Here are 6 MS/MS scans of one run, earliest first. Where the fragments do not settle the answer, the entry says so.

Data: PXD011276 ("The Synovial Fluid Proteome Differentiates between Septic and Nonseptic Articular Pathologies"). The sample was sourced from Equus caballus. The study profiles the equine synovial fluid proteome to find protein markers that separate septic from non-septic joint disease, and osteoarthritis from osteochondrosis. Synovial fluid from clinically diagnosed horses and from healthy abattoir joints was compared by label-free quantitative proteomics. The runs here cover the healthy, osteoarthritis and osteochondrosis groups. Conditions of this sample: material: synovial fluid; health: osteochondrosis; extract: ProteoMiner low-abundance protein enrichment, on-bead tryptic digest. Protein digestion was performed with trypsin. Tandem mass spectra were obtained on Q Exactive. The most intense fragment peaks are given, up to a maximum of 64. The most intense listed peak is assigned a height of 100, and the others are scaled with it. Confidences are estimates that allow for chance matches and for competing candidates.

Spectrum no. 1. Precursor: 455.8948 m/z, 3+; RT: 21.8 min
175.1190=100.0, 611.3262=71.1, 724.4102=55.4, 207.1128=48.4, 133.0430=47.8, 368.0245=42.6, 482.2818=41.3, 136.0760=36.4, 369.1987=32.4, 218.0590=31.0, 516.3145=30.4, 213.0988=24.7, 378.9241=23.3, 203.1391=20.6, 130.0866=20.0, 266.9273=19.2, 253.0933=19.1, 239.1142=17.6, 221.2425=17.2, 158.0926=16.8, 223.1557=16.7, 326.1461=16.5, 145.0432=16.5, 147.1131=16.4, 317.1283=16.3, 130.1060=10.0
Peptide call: C(cam)GVSTHIEIGHR (very high)
Theoretical neutral mass: 1364.6619 Da | Explained intensity: 55%
Matched peaks:
175.1190=100.0 [y1], 611.3262=71.1 [y5], 724.4102=55.4 [y6], 207.1128=48.4 [?], 133.0430=47.8 [a1], 368.0245=42.6 [?], 482.2818=41.3 [y4], 136.0760=36.4 [?], 369.1987=32.4 [y3], 218.0590=31.0 [b2], 516.3145=30.4 [?], 213.0988=24.7 [?], 378.9241=23.3 [?], 203.1391=20.6 [?], 130.0866=20.0 [?], 266.9273=19.2 [?], 253.0933=19.1 [?], 239.1142=17.6 [int TH], 221.2425=17.2 [?], 158.0926=16.8 [y1-NH3], 223.1557=16.7 [?], 326.1461=16.5 [int STH], 145.0432=16.5 [?], 147.1131=16.4 [?], 317.1283=16.3 [b3], 130.1060=10.0 [?]

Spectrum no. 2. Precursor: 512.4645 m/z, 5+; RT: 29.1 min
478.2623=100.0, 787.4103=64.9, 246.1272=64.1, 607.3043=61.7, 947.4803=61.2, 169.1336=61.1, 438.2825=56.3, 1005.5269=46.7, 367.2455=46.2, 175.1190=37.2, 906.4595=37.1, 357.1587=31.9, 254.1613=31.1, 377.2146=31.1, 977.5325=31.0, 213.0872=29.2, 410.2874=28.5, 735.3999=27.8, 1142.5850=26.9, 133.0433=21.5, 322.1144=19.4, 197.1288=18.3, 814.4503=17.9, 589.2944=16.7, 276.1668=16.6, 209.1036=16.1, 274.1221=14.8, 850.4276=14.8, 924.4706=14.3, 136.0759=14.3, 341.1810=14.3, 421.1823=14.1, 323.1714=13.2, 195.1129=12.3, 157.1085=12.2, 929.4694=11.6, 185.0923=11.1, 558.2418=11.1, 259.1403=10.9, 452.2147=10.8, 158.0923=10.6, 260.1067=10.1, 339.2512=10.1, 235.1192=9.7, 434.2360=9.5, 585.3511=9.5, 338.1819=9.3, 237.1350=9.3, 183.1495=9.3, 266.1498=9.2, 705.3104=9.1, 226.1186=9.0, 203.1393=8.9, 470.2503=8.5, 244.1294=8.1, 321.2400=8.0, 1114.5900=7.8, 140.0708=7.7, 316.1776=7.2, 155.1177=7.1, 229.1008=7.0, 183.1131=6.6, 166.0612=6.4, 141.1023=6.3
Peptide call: no reliable match

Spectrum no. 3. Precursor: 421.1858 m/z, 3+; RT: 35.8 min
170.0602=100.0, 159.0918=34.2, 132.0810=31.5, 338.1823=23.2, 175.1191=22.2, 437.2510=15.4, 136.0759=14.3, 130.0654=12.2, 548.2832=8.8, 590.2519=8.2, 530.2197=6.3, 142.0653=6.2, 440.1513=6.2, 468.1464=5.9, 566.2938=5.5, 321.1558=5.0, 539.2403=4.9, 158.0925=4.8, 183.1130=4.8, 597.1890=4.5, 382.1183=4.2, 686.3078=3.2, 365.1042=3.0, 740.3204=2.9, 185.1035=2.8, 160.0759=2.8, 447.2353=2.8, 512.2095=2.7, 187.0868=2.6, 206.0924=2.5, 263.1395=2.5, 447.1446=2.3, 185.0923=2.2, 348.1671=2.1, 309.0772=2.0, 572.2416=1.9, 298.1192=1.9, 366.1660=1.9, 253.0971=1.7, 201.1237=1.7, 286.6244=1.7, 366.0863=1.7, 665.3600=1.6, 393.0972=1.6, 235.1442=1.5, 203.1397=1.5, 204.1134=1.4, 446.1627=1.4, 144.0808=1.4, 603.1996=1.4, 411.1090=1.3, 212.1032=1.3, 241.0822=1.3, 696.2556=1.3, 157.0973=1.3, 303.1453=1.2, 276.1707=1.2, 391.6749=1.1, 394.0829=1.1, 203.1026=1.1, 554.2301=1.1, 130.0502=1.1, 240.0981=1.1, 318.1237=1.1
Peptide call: WQEEVEVYR, carrying an aluminium ion in place of three protons (+23.958 Da) at an undetermined site (high)
Matched peaks:
170.0602=100.0 [?], 159.0918=34.2 [W immonium], 132.0810=31.5 [?], 338.1823=23.2 [y2], 175.1191=22.2 [y1], 437.2510=15.4 [y3], 136.0759=14.3 [Y immonium], 130.0654=12.2 [?], 548.2832=8.8 [y4-H2O], 590.2519=8.2 [?], 530.2197=6.3 [?], 142.0653=6.2 [?], 440.1513=6.2 [a3], 468.1464=5.9 [b3], 566.2938=5.5 [y4], 321.1558=5.0 [y2-NH3], 539.2403=4.9 [?], 158.0925=4.8 [y1-NH3], 183.1130=4.8 [?], 597.1890=4.5 [b4], 382.1183=4.2 [int E(al)EV], 686.3078=3.2 [?], 365.1042=3.0 [?], 740.3204=2.9 [?], 185.1035=2.8 [?], 160.0759=2.8 [?], 447.2353=2.8 [?], 512.2095=2.7 [?], 187.0868=2.6 [?], 206.0924=2.5 [?], 263.1395=2.5 [?], 447.1446=2.3 [?], 185.0923=2.2 [?], 348.1671=2.1 [?], 309.0772=2.0 [?], 572.2416=1.9 [?], 298.1192=1.9 [b2-NH3], 366.1660=1.9 [?], 253.0971=1.7 [?], 201.1237=1.7 [?], 286.6244=1.7 [?], 366.0863=1.7 [?], 665.3600=1.6 [y5], 393.0972=1.6 [int QE(al)E-H2O], 235.1442=1.5 [?], 203.1397=1.5 [?], 204.1134=1.4 [?], 446.1627=1.4 [?], 144.0808=1.4 [?], 603.1996=1.4 [?], 411.1090=1.3 [int QE(al)E], 212.1032=1.3 [?], 241.0822=1.3 [?], 696.2556=1.3 [b5], 157.0973=1.3 [?], 303.1453=1.2 [?], 276.1707=1.2 [?], 391.6749=1.1 [?], 394.0829=1.1 [?], 203.1026=1.1 [?], 554.2301=1.1 [?], 130.0502=1.1 [?], 240.0981=1.1 [?], 318.1237=1.1 [?]

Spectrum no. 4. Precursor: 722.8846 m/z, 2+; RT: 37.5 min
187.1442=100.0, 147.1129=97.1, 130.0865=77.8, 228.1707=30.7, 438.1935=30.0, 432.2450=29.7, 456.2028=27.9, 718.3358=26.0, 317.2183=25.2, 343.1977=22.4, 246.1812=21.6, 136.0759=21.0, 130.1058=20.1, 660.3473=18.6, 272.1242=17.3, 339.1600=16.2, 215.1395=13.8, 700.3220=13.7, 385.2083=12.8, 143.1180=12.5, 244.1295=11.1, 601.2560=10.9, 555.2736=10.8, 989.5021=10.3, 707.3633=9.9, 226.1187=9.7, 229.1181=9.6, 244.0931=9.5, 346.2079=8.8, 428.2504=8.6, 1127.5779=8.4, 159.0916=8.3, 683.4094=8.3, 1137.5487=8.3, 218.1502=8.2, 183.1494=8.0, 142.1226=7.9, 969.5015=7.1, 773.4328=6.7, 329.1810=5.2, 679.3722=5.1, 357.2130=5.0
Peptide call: VKDLATVYVDAVK with an aluminium ion in place of three protons (+23.958 Da) (unlocalised) (high)
Matched peaks:
187.1442=100.0 [?], 147.1129=97.1 [y1], 130.0865=77.8 [y1-NH3], 228.1707=30.7 [b2], 438.1935=30.0 [y4-H2O], 432.2450=29.7 [?], 456.2028=27.9 [y4], 718.3358=26.0 [y6], 317.2183=25.2 [y3], 343.1977=22.4 [b3], 246.1812=21.6 [y2], 136.0759=21.0 [Y immonium], 130.1058=20.1 [?], 660.3473=18.6 [?], 272.1242=17.3 [?], 339.1600=16.2 [?], 215.1395=13.8 [?], 700.3220=13.7 [y6-H2O], 385.2083=12.8 [?], 143.1180=12.5 [?], 244.1295=11.1 [int KD], 601.2560=10.9 [?], 555.2736=10.8 [y5], 989.5021=10.3 [?], 707.3633=9.9 [?], 226.1187=9.7 [?], 229.1181=9.6 [int DL], 244.0931=9.5 [?], 346.2079=8.8 [?], 428.2504=8.6 [int KDLA], 1127.5779=8.4 [?], 159.0916=8.3 [?], 683.4094=8.3 [?], 1137.5487=8.3 [?], 218.1502=8.2 [?], 183.1494=8.0 [?], 142.1226=7.9 [?], 969.5015=7.1 [?], 773.4328=6.7 [?], 329.1810=5.2 [?], 679.3722=5.1 [?], 357.2130=5.0 [int KDL]

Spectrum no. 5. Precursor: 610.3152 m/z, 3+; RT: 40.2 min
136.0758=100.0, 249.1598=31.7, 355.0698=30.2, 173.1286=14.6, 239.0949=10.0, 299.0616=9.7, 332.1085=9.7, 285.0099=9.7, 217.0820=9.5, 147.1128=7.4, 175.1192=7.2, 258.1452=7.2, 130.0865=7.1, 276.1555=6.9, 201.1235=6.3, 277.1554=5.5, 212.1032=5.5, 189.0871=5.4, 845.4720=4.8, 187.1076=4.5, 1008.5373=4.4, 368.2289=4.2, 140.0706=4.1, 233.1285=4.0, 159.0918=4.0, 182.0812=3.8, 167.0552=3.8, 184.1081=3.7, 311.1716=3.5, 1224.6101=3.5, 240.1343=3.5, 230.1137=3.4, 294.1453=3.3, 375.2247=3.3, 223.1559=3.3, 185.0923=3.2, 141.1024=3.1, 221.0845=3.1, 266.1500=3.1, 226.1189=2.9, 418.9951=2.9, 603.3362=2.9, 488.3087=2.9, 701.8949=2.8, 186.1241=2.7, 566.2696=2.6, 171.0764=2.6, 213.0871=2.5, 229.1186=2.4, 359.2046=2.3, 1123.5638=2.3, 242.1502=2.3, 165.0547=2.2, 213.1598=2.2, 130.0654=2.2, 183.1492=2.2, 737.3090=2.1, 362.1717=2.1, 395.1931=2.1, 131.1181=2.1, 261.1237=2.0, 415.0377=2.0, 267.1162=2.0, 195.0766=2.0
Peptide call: YLQTVTDYGK(cam)DLVEK (moderate)
Matched peaks:
136.0758=100.0 [Y immonium], 249.1598=31.7 [a2], 355.0698=30.2 [?], 173.1286=14.6 [int TV-CO], 239.0949=10.0 [?], 299.0616=9.7 [?], 332.1085=9.7 [?], 285.0099=9.7 [?], 217.0820=9.5 [int TD], 147.1128=7.4 [y1], 175.1192=7.2 [?], 258.1452=7.2 [y2-H2O], 130.0865=7.1 [y1-NH3], 276.1555=6.9 [y2], 201.1235=6.3 [int TV], 277.1554=5.5 [b2], 212.1032=5.5 [int QT-H2O], 189.0871=5.4 [int TD-CO], 845.4720=4.8 [y7], 187.1076=4.5 [?], 1008.5373=4.4 [y8], 368.2289=4.2 [?], 140.0706=4.1 [?], 233.1285=4.0 [?], 159.0918=4.0 [?], 182.0812=3.8 [?], 167.0552=3.8 [?], 184.1081=3.7 [?], 311.1716=3.5 [?], 1224.6101=3.5 [y10], 240.1343=3.5 [?], 230.1137=3.4 [int QT], 294.1453=3.3 [?], 375.2247=3.3 [y3], 223.1559=3.3 [?], 185.0923=3.2 [?], 141.1024=3.1 [?], 221.0845=3.1 [?], 266.1500=3.1 [?], 226.1189=2.9 [?], 418.9951=2.9 [?], 603.3362=2.9 [y5], 488.3087=2.9 [y4], 701.8949=2.8 [?], 186.1241=2.7 [?], 566.2696=2.6 [?], 171.0764=2.6 [?], 213.0871=2.5 [?], 229.1186=2.4 [int DL], 359.2046=2.3 [?], 1123.5638=2.3 [y9], 242.1502=2.3 [int LQ], 165.0547=2.2 [?], 213.1598=2.2 [int LV], 130.0654=2.2 [?], 183.1492=2.2 [?], 737.3090=2.1 [?], 362.1717=2.1 [?], 395.1931=2.1 [?], 131.1181=2.1 [?], 261.1237=2.0 [?], 415.0377=2.0 [?], 267.1162=2.0 [?], 195.0766=2.0 [?]

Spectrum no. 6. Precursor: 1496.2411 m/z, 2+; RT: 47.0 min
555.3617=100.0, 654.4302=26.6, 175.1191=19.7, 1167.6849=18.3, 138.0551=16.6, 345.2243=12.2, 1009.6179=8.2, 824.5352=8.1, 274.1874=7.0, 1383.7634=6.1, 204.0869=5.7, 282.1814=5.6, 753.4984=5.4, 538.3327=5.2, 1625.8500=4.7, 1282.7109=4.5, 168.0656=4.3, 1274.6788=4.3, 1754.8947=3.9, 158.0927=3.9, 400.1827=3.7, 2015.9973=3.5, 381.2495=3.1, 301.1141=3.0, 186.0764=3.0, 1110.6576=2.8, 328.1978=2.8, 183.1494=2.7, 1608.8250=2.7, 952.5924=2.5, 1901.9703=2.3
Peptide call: LSSGSVSETQNFEQNTDGTGQAVVPIAVR (moderate)
Matched peaks:
555.3617=100.0 [y5], 654.4302=26.6 [y6], 175.1191=19.7 [y1], 1167.6849=18.3 [y12], 138.0551=16.6 [?], 345.2243=12.2 [y3], 1009.6179=8.2 [y10], 824.5352=8.1 [y8], 274.1874=7.0 [y2], 1383.7634=6.1 [y14], 204.0869=5.7 [?], 282.1814=5.6 [int PIA], 753.4984=5.4 [y7], 538.3327=5.2 [y5-NH3], 1625.8500=4.7 [y16], 1282.7109=4.5 [y13], 168.0656=4.3 [?], 1274.6788=4.3 [?], 1754.8947=3.9 [y17], 158.0927=3.9 [y1-NH3], 400.1827=3.7 [?], 2015.9973=3.5 [y19], 381.2495=3.1 [int VPIA], 301.1141=3.0 [?], 186.0764=3.0 [?], 1110.6576=2.8 [y11], 328.1978=2.8 [y3-NH3], 183.1494=2.7 [?], 1608.8250=2.7 [y16-NH3], 952.5924=2.5 [y9], 1901.9703=2.3 [y18]